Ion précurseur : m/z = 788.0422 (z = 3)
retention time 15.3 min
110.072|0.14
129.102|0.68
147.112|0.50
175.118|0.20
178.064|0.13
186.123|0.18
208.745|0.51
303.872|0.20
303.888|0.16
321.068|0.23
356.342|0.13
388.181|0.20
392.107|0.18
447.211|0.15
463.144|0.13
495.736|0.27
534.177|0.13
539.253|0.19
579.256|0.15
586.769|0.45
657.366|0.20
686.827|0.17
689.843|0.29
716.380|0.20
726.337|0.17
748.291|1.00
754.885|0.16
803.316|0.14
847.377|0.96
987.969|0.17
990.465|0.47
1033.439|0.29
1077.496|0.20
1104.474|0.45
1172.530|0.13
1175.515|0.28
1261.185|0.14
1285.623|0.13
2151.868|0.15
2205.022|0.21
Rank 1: GKSDPYHATSGALSPAKDC[+57.0215]GSQK (90%)
Mods: carbamidomethylation on C19
Molecular formula: C98H156N30O36S
Share of listed intensity explained: 40%
Backbone bonds with an ion: 8 of 22
Protein match: Gap junction alpha-1 protein (GJA1, P17302)
Residues: 242-264
Taxon: Homo sapiens
Observed mass: 2361.105 Da
Assigned peaks: 147.112 = y1, 579.256 = y5, 447.211 = y8^2+, 990.465 = y9, 495.736 = y9^2+, 1077.496 = y10, 539.253 = y10^2+, 987.969 = y19^2+, 726.337 = y21^3+, 186.123 = b2, 388.181 = b4, 1172.530 = b12, 586.769 = b12^2+, 1285.623 = b13, 686.827 = b14^2+, 129.102 = y1-H2O, 110.072 = immonium H

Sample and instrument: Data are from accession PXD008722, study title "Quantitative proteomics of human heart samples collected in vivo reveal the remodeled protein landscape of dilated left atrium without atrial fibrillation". Organism: Homo sapiens. Sample conditions: material: right atrium biopsy; clinical group: mitral valve regurgitation; fraction: 6. Cleavage enzyme: trypsin. Fragmentation was carried out by HCD, with Q Exactive as the instrument.